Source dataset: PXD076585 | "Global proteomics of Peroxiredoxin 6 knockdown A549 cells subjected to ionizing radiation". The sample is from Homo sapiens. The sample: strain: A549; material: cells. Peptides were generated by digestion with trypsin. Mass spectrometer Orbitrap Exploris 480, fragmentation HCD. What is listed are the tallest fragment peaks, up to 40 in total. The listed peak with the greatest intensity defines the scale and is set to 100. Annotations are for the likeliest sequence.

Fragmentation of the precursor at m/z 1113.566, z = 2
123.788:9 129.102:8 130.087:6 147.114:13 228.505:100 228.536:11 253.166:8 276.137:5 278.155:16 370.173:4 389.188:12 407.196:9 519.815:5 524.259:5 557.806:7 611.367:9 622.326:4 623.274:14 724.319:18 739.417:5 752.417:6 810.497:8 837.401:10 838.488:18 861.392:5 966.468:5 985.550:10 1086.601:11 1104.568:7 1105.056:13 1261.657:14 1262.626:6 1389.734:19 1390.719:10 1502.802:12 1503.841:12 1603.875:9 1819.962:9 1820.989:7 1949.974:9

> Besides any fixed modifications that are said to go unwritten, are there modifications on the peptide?
Negative.

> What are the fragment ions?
[(129.102, "y1-H2O"), (130.087, "y1-NH3"), (147.114, "y1"), (253.166, "b2-NH3"), (276.137, "internal-FQ"), (278.155, "y2"), (389.188, "y3-H2O"), (407.196, "y3"), (557.806, "b9++"), (611.367, "b5"), (622.326, "b10-H2O++"), (623.274, "y5"), (724.319, "y6"), (739.417, "b6"), (810.497, "a7"), (837.401, "y7"), (838.488, "b7"), (966.468, "b16-NH3++"), (985.550, "b8"), (1104.568, "prec-H2O++"), (1105.056, "prec-NH3++"), (1261.657, "b10"), (1389.734, "b11"), (1502.802, "b12"), (1603.875, "b13"), (1819.962, "b15")]

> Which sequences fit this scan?
IRQNVQVFEFQLTSEEMK
Probability: 99%
Could also be: none